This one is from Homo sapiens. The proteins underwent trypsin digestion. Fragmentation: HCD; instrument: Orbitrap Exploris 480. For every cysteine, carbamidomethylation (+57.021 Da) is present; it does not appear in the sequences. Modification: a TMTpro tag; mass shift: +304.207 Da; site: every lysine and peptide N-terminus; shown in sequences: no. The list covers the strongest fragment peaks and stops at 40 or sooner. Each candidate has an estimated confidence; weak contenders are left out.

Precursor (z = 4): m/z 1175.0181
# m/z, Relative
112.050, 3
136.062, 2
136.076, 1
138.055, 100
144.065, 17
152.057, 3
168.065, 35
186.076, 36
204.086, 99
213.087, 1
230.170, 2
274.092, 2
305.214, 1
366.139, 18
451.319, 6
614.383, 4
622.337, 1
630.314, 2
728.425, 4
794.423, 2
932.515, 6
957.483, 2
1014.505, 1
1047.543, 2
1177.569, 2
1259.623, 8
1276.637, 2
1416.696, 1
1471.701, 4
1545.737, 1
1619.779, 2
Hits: unassigned